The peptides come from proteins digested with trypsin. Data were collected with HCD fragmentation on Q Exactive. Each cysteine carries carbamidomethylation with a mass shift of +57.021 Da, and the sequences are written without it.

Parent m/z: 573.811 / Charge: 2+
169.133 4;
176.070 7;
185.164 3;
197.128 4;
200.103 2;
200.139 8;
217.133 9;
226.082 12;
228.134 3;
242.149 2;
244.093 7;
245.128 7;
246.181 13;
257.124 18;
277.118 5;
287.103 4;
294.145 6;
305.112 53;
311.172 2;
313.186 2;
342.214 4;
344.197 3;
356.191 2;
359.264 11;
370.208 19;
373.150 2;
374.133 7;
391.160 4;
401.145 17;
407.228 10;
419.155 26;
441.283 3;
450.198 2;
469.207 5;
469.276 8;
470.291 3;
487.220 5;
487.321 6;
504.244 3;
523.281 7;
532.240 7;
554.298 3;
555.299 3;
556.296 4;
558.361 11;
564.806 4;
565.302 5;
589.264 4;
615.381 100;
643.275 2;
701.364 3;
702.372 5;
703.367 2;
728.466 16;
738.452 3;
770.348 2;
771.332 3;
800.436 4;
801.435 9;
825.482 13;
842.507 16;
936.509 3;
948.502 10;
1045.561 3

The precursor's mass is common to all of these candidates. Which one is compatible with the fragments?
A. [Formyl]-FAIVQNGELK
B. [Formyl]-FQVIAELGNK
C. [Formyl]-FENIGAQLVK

C

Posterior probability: 85%
Explained peaks: 615.38 (y6), 305.11 (b2), 419.16 (b3), 370.21 (int(IGAQ)), 257.12 (int(GAQ)), 401.15 (b3-H2O), 728.47 (y7), 842.51 (y8), 246.18 (y2), 825.48 (y8-NH3), 226.08 (int(EN-H2O)), 558.36 (y5), 359.26 (y3), 200.14 (int(NI-CO)), 176.07 (b1), 244.09 (int(EN)), 532.24 (b4), 487.32 (y4), 277.12 (a2), 565.30 (prec-NH3^2), 287.10 (b2-H2O), 589.26 (b5), 564.81 (prec-H2O^2), 391.16 (a3), 470.29 (y4-NH3), 771.33 (b7-NH3), 504.24 (a4), 228.13 (int(NI)), 313.19 (int(AQL)), 242.15 (int(QL)), 643.28 (b6-NH3), 200.10 (int(AQ)), 770.35 (b7-H2O), 356.19 (int(NIGA))